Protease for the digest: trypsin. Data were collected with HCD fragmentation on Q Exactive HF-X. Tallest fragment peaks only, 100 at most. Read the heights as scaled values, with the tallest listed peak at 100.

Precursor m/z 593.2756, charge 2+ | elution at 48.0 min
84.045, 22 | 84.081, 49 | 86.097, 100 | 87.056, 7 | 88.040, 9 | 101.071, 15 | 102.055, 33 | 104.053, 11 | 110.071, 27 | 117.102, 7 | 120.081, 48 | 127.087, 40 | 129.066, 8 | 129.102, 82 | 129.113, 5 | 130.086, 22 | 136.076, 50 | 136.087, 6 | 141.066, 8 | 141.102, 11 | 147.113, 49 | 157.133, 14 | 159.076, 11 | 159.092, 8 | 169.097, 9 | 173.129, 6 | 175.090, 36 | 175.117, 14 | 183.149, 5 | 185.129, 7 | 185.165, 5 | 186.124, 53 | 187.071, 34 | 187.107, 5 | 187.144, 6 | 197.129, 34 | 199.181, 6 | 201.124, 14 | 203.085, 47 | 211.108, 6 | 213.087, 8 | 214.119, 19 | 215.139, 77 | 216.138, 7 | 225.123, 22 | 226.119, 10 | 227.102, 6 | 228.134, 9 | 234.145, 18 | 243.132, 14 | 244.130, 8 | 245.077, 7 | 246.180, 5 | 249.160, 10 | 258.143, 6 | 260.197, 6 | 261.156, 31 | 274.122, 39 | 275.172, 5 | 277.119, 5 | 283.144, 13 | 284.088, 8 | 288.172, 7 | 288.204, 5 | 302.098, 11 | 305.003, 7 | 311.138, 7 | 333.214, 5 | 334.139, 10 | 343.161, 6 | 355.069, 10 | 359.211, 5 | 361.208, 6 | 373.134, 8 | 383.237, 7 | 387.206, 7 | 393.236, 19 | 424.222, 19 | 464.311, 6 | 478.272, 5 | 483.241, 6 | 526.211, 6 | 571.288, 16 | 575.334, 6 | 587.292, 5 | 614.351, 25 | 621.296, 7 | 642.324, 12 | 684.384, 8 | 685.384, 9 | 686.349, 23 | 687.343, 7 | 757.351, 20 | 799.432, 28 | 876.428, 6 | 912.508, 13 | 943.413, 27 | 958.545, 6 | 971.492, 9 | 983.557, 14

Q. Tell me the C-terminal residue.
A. It is lysine (K).

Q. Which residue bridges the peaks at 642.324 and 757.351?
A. The gap comes to 115.027. The residue that fits is aspartate (D), residue mass 115.027.

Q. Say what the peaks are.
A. 84.045 imm E-H2O | 84.081 imm K-NH3 | 86.097 imm L/I | 87.056 imm N | 88.040 imm D | 102.055 a1+ | 120.081 imm F | 129.102 y1-H2O+ | 130.086 y1-NH3+ | 136.076 imm Y | 147.113 y1+ | 215.139 a2+ | 225.123 b2-H2O+ | 243.132 b2+ | 244.130 y2-NH3+ | 261.156 y2+ | 284.088 int(GED-H2O) | 302.098 int(GED) | 334.139 int(DAF) | 373.134 int(GEDA) | 424.222 y3+ | 526.211 b5-H2O+ | 571.288 y4+ | 642.324 y5+ | 757.351 y6+ | 943.413 y8+

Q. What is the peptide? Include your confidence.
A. ELGEDAFYNK (high, 99%)

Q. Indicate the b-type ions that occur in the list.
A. b2.

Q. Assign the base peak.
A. The peak at m/z 86.097 is assigned to imm L/I, which represents the immonium ion of leucine or isoleucine.